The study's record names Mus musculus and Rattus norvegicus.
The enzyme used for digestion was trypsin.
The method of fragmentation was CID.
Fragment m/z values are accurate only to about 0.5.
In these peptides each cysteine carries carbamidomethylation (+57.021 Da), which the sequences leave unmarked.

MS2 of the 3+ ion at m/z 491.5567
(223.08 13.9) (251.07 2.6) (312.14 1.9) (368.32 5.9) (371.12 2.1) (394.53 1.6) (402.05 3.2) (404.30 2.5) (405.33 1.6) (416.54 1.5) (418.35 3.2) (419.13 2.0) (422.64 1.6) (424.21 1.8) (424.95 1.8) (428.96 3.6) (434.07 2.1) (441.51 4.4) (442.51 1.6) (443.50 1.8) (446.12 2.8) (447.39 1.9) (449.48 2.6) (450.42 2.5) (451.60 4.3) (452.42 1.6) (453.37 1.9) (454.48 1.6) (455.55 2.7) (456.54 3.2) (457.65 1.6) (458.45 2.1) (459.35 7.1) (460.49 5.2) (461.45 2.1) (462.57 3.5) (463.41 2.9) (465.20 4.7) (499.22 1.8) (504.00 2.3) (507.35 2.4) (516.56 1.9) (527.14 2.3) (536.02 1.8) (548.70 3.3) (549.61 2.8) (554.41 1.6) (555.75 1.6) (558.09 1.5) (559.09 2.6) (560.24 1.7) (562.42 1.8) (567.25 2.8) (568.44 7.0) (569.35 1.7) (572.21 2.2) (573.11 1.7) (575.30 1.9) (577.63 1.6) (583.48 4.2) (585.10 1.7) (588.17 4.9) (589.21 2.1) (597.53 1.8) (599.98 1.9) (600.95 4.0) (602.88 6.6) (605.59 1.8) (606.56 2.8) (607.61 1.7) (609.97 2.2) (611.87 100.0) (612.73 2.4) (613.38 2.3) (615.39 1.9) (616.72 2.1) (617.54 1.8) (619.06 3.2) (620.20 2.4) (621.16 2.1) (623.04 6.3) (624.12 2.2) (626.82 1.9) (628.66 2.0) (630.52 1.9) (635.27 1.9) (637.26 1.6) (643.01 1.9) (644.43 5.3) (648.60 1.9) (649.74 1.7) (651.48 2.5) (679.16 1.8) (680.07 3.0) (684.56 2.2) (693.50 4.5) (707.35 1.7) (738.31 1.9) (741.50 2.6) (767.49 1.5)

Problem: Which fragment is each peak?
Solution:
- y4, 588.17
- y9^2, 611.87
- b2 +SY, 251.07
- a2, 223.08
- y4 13C, 589.21

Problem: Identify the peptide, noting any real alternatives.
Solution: SYSERDFEFHR
Match confidence: very high, 99%

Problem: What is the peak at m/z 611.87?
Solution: The ion observed at m/z 611.87 is y9^2. It represents the last 9 residues (SERDFEFHR), charge 2+.

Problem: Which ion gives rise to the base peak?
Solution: Identity of m/z 611.87: y9^2 - the last 9 residues (SERDFEFHR), charge 2+.

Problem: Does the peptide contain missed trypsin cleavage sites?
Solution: The chain stayed uncut after R5, which makes 1.

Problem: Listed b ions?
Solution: b2.